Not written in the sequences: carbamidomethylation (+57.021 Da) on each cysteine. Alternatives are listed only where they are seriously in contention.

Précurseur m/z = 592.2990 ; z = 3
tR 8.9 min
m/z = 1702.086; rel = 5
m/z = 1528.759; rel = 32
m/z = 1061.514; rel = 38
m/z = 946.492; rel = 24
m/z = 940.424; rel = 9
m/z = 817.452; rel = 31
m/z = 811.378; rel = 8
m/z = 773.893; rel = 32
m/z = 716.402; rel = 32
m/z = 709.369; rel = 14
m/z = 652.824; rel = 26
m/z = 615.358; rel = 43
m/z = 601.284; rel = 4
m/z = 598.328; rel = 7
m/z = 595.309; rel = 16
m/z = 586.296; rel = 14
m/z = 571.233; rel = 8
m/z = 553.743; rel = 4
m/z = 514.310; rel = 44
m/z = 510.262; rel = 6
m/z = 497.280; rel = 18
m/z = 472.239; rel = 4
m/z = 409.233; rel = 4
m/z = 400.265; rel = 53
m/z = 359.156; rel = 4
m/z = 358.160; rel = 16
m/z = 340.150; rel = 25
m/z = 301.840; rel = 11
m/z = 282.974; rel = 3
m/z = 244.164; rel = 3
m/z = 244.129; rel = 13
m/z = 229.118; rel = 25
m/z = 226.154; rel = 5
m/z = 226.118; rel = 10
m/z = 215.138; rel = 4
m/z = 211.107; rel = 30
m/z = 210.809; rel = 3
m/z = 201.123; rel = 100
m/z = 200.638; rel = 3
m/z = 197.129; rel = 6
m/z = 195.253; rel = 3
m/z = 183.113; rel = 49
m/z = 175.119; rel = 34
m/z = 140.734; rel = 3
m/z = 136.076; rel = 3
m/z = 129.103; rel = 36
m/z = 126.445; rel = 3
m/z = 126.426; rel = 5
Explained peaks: 201.123 [a2], 400.265 [y3], 514.310 [y4], 615.358 [y5], 1061.514 [y9], 175.119 [y1], 1528.759 [y13-18], 773.893 [y13^2+], 716.402 [y6], 817.452 [y7], 211.107 [b2-18], 652.824 [y11^2+], 229.118 [b2], 340.150 [b3-18], 946.492 [y8], 497.280 [y4-17], 595.309 [y10^2+], 358.160 [b3], 709.369 [y12^2+], 586.296 [precursor-18^3+], 244.129 [internal DK], 940.424 [b8-18], 811.378 [b7-18], 598.328 [y5-17], 226.154 [internal PK], 359.156 [internal DKD], 409.233 [y7^2+], 472.239 [internal IDKD], 200.638 [y3^2+]
Match: EVEIDKDETTTNPKR - 0.99
Elemental formula: C73H123N21O30; Monoisotopic mass: 1773.8745 Da; Error: +0.4 ppm; Explained intensity: 81%; Cleavages seen: 12 of 14; Protein match: Involucrin repeat protein (SMACR_04816, A0A8S8ZXQ8); Residues: 1746-1760; Species: Sordaria macrospora; Observed mass: 1773.875 Da

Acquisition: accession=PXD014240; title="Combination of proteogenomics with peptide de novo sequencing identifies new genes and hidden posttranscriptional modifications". Species sampled: Sordaria macrospora. Sample conditions: strain: R19027 (wild type); genotype: wild type; genome: PRJNA391581; material: mycelium; time: 7 days; medium: BMM liquid medium; method: trypsin digestion, pH 8. Protease used: trypsin.